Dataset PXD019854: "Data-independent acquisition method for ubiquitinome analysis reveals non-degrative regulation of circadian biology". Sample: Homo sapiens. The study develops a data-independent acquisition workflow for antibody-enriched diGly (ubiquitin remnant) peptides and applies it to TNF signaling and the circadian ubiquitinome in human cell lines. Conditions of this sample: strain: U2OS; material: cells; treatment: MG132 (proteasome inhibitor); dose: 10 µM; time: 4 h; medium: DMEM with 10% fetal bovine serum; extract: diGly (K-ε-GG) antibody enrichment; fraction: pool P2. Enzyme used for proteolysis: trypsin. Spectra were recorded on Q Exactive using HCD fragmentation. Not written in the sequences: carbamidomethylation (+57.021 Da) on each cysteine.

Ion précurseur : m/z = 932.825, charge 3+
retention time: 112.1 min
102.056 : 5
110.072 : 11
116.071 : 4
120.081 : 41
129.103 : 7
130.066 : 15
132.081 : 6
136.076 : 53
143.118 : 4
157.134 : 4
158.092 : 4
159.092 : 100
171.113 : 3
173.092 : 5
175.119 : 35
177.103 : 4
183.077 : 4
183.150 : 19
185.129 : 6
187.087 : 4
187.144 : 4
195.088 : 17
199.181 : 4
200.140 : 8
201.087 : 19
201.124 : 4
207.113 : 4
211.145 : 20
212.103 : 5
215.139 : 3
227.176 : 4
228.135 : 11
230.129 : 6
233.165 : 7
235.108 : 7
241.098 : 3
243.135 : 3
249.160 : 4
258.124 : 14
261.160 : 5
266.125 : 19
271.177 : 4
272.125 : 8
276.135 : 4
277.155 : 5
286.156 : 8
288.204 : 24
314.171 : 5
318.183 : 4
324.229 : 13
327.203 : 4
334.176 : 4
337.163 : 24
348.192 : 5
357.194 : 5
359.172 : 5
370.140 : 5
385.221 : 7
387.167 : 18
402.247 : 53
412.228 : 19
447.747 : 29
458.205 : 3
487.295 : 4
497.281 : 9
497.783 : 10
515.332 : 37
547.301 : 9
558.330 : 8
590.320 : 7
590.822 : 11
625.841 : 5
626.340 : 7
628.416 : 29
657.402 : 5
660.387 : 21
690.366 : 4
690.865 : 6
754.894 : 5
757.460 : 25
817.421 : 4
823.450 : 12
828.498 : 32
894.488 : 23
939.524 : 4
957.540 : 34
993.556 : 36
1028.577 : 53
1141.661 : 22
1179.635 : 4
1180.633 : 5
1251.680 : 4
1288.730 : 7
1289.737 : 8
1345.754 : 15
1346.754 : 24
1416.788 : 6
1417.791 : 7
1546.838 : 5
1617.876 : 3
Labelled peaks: {"Imm-E": 102.06, "Imm-H": 110.07, "Imm-F": 120.08, "Imm-Y": 136.08, "int AV-CO": 143.12, "int LA-CO": 157.13, "y1-NH3+": 158.09, "Imm-W": 159.09, "int AV": 171.11, "int AE-CO": 173.09, "y1+": 175.12, "int AE-H2O": 183.08, "int PI-CO": 183.15, "int LA": 185.13, "b2+": 195.09, "int IL-CO": 199.18, "int LN-CO": 200.14, "int AE": 201.09, "int YA-CO": 207.11, "int PI": 211.15, "int EL-CO": 215.14, "int IL": 227.18, "int LN": 228.14, "int WA-CO": 230.13, "int FL-CO": 233.17, "int YA": 235.11, "int EL": 243.14, "int LY-CO": 249.16, "int WA": 258.12, "int FL": 261.16, "b3+": 266.13, "y2-NH3+": 271.18, "int AEA": 272.13, "int AGF": 276.14, "int LY": 277.16, "int VW": 286.16, "y2+": 288.20, "int LAE": 314.17, "int GFL": 318.18, "int PIL": 324.23, "int YAV": 334.18, "b4+": 337.16, "int LYA": 348.19, "int AVW": 357.19, "y3-NH3+": 385.22, "int WAE": 387.17, "y3+": 402.25, "b8++": 412.23, "b9++": 447.75, "int WAEA": 458.21, "int PILY": 487.30, "b10++": 497.28, "b10++ M+1": 497.78, "y4+": 515.33, "b6+": 547.30, "int PILYA": 558.33, "b11++": 590.32, "b11++ M+1": 590.82, "b12++": 625.84, "b12++ M+1": 626.34, "y5+": 628.42, "int PILYAV": 657.40, "b7+": 660.39, "b13++": 690.37, "b13++ M+1": 690.87, "y6+": 757.46, "b8+": 823.45, "y7+": 828.50, "b9+": 894.49, "y8-H2O+": 939.52, "y8+": 957.54, "b10+": 993.56, "y9+": 1028.58, "y10+": 1141.66, "b11+": 1179.64, "b11+ M+1": 1180.63, "y11+": 1288.73, "y11+ M+1": 1289.74, "y12+": 1345.75, "y12+ M+1": 1346.75, "y13+": 1416.79, "y13+ M+1": 1417.79}
Peptide: GHAAPILYAVWAEAGFLAEAELLNLR isolated at M+1 - 30%; none of these - 70%